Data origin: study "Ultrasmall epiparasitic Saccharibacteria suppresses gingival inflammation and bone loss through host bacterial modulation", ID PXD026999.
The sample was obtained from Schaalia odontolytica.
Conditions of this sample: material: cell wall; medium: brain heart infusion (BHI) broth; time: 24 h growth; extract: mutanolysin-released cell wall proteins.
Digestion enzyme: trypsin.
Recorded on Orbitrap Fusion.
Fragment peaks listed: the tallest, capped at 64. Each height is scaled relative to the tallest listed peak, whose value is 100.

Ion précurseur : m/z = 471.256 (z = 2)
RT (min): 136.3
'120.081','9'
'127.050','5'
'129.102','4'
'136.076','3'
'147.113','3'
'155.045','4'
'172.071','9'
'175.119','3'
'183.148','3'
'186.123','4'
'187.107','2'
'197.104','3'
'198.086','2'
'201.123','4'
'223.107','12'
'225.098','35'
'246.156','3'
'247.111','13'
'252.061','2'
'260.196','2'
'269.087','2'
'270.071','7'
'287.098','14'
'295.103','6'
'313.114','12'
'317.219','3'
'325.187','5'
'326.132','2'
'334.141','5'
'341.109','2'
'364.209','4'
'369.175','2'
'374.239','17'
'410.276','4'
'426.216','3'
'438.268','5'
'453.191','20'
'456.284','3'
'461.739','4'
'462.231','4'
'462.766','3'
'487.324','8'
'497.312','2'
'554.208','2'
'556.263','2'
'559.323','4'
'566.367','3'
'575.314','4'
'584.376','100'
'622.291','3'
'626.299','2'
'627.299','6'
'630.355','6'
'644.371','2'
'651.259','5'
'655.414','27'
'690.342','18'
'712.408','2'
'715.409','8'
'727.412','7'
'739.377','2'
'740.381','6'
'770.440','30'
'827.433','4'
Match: GNDAPIGGLK, probability 99%
PTMs: none
Chemical formula: C40H68N12O14
Backbone bonds with an ion: 8 of 9
Specificity: one end was not made by the enzyme
Order not fixed by the main ion series: G1-N2
Identified fragments:
'120.081','9' none
'127.050','5' none
'129.102','4' y1-H2O
'136.076','3' none
'147.113','3' y1
'155.045','4' b2-NH3
'172.071','9' b2
'175.119','3' none
'183.148','3' none
'186.123','4' none
'187.107','2' none
'197.104','3' none
'198.086','2' none
'201.123','4' none
'223.107','12' none
'225.098','35' none
'246.156','3' none
'247.111','13' none
'252.061','2' none
'260.196','2' y2
'269.087','2' b3-H2O
'270.071','7' b3-NH3
'287.098','14' b3
'295.103','6' none
'313.114','12' none
'317.219','3' y3
'325.187','5' internal PIGG
'326.132','2' none
'334.141','5' none
'341.109','2' b4-NH3
'364.209','4' none
'369.175','2' none
'374.239','17' y4
'410.276','4' none
'426.216','3' none
'438.268','5' internal PIGGL
'453.191','20' none
'456.284','3' none
'461.739','4' none
'462.231','4' none
'462.766','3' none
'487.324','8' y5
'497.312','2' none
'554.208','2' none
'556.263','2' none
'559.323','4' none
'566.367','3' none
'575.314','4' none
'584.376','100' y6
'622.291','3' none
'626.299','2' none
'627.299','6' none
'630.355','6' none
'644.371','2' none
'651.259','5' none
'655.414','27' y7
'690.342','18' none
'712.408','2' none
'715.409','8' none
'727.412','7' none
'739.377','2' none
'740.381','6' none
'770.440','30' y8
'827.433','4' none